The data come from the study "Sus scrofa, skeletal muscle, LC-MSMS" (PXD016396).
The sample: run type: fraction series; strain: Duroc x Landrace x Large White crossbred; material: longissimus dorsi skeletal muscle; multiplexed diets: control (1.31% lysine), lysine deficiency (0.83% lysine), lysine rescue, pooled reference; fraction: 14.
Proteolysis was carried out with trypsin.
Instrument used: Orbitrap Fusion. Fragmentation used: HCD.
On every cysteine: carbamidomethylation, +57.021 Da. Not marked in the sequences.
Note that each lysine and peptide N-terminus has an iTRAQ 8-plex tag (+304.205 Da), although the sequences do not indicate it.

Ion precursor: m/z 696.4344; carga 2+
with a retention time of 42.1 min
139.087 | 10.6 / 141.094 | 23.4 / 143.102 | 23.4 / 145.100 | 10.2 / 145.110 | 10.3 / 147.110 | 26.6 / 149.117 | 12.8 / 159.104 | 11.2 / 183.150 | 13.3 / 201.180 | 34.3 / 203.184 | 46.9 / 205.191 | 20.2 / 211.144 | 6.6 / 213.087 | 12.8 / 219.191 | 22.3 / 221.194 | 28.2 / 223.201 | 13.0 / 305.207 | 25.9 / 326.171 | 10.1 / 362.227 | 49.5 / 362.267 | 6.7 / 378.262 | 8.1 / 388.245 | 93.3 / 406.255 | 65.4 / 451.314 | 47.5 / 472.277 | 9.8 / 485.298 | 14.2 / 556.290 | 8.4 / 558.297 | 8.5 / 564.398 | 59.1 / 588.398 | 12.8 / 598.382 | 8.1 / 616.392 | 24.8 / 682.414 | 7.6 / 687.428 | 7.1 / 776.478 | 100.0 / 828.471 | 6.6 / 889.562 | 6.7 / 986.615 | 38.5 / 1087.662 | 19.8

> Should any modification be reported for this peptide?
No.

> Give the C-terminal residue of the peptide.
Lysine (K)

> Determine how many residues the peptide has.
7 residues.

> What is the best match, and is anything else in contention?
TPIPDLK (firm)

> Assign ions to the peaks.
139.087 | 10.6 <?> / 141.094 | 23.4 <?> / 143.102 | 23.4 <?> / 145.100 | 10.2 <?> / 145.110 | 10.3 <?> / 147.110 | 26.6 <?> / 149.117 | 12.8 <?> / 159.104 | 11.2 <?> / 183.150 | 13.3 <internal PI-CO> / 201.180 | 34.3 <?> / 203.184 | 46.9 <?> / 205.191 | 20.2 <?> / 211.144 | 6.6 <internal PI> / 213.087 | 12.8 <internal PD> / 219.191 | 22.3 <?> / 221.194 | 28.2 <?> / 223.201 | 13.0 <?> / 305.207 | 25.9 <?> / 326.171 | 10.1 <internal IPD> / 362.227 | 49.5 <?> / 362.267 | 6.7 <?> / 378.262 | 8.1 <a1> / 388.245 | 93.3 <?> / 406.255 | 65.4 <b1> / 451.314 | 47.5 <y1> / 472.277 | 9.8 <?> / 485.298 | 14.2 <b2-H2O> / 556.290 | 8.4 <?> / 558.297 | 8.5 <?> / 564.398 | 59.1 <y2> / 588.398 | 12.8 <a3> / 598.382 | 8.1 <b3-H2O> / 616.392 | 24.8 <b3> / 682.414 | 7.6 <?> / 687.428 | 7.1 <parent-H2O 2+> / 776.478 | 100.0 <y4> / 828.471 | 6.6 <b5> / 889.562 | 6.7 <y5> / 986.615 | 38.5 <y6> / 1087.662 | 19.8 <?>

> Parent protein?
Titin (A0A480SN35), residues 12530 to 12536; the same sequence is also encoded elsewhere (other genes: 19).